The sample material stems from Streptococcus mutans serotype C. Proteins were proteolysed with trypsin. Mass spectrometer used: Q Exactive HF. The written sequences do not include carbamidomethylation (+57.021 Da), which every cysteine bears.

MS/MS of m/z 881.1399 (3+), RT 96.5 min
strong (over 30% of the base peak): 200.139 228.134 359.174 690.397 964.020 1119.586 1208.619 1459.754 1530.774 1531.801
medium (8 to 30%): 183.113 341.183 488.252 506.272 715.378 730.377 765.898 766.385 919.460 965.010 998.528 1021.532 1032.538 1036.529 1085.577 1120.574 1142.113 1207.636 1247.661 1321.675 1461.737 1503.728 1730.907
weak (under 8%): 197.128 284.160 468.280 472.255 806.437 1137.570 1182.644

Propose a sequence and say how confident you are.
NIMLKDPVSIAPDKSLNDAISLMR - 99%

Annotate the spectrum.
{"internal PV": 197.128, "a2+": 200.139, "b2+": 228.134, "internal PVS": 284.160, "internal KDP": 341.183, "b3+": 359.174, "internal PVSIA": 468.280, "b4+": 472.255, "internal MLKD": 488.252, "y4+": 506.272, "y6+": 690.397, "b6+": 715.378, "y13++": 730.377, "y14++": 765.898, "y8+": 919.460, "y18++": 964.020, "b9+": 998.528, "y19++": 1021.532, "y9+": 1032.538, "y20++": 1085.577, "y10+": 1119.586, "y21++": 1142.113, "b11+": 1182.644, "y22++": 1207.636, "y11+": 1247.661, "y13+": 1459.754, "y14+": 1530.774, "y16+": 1730.907}

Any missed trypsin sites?
2, on the C-terminal side of K5 and K14.